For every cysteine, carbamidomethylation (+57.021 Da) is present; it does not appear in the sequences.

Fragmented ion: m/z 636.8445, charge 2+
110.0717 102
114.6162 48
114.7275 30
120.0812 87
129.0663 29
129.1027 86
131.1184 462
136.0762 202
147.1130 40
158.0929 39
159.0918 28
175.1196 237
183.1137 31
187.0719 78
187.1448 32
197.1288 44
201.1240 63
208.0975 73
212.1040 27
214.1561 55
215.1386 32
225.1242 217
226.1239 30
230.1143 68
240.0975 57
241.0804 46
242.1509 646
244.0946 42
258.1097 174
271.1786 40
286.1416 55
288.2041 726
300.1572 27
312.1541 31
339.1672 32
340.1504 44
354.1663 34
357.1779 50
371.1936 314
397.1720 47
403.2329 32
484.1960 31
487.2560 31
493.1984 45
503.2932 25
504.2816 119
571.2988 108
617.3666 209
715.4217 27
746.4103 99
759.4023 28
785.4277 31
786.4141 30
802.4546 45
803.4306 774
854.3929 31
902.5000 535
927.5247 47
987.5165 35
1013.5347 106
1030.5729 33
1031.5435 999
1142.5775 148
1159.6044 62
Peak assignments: 175.12 is y1 | 288.20 is y2 | 403.23 is y3 | 504.28 is y4 | 617.37 is y5 | 746.41 is y6 | 803.43 is y7 | 902.50 is y8 | 1031.54 is y9 | 1159.60 is y10 | 242.15 is b2 | 371.19 is b3 | 158.09 is y1-17 | 271.18 is y2-17 | 487.26 is y4-17 | 785.43 is y7-18 | 1013.53 is y9-18 | 1142.58 is y10-17 | 571.30 is y10-18^2+ | 225.12 is b2-17 | 354.17 is b3-17 | 214.16 is a2 | 187.07 is int GE | 187.14 is int IT-28 | 197.13 is int IT-18 | 215.14 is int IT | 230.11 is int QE-28 | 240.10 is int QE-18 | 258.11 is int QE | 286.14 is int EVG | 300.16 is int GEI | 339.17 is int QEV-18 | 357.18 is int QEV
Match: IQEVGEITN(+0.98)LR (99%)
Modifications: deamidation on N9; Theoretical neutral mass: 1271.6721 Da; Precursor error: +1.8 ppm; Intensity explained: 76%

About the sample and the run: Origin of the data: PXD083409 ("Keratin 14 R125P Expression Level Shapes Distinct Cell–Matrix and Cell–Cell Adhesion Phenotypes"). The sample originates from Homo sapiens. Sample conditions: material: integrin adhesion complexes from keratinocytes; time: 72 h culture; extract: DTBP-crosslinked integrin adhesion complex isolation, in-gel trypsin digestion. The digest was prepared with trypsin. Spectra were acquired on Q Exactive HF.